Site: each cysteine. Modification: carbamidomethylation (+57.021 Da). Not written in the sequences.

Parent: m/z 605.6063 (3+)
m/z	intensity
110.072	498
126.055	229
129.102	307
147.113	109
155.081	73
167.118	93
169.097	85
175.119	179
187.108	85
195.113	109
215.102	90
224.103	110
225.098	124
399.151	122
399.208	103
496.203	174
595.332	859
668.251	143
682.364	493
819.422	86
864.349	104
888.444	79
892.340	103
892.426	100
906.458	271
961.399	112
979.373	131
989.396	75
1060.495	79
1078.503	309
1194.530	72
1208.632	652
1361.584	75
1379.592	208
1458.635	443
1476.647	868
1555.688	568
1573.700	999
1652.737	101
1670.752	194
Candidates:
- GSPPPGEN[Deamidated]GDSHSPVHSR (confidence 0.95)
Modified residues: deamidation on N8; Formula: C74H111N25O29; Error: -0.5 ppm; Intensity explained: 77%; Bonds covered: 11 of 17; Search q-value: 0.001; Precursor neutral mass: 1813.797 Da
Assignments: 110.072 is immonium H | 155.081 is internal-PG | 167.118 is internal-PP-CO | 175.119 is y1+ | 195.113 is internal-PP | 224.103 is b3-H2O+ | 225.098 is internal-SH | 399.151 is internal-PGEN[Deamidated] | 399.208 is y3+ | 496.203 is internal-PPGEN[Deamidated] | 595.332 is y5+ | 682.364 is y6+ | 819.422 is y7+ | 888.444 is y8-H2O+ | 892.340 is b10-NH3+ | 906.458 is y8+ | 979.373 is b11-NH3+ | 1060.495 is y10-H2O+ | 1078.503 is y10+ | 1361.584 is y13-H2O+ | 1379.592 is y13+ | 1458.635 is y14-H2O+ | 1476.647 is y14+ | 1555.688 is y15-H2O+ | 1573.700 is y15+ | 1652.737 is y16-H2O+ | 1670.752 is y16+

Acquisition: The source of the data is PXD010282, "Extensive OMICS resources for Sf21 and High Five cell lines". Organisms in this study: Spodoptera frugiperda and Trichoplusia ni. Recorded for this sample: strain: Sf21; material: cells; extract: tryptic peptides, high pH reversed-phase prefractionated; method: MaxQuant Andromeda peak list, HCD FTMS. Proteolysis was carried out with trypsin. The software merged each recognised isotope cluster into one peak at charge 1.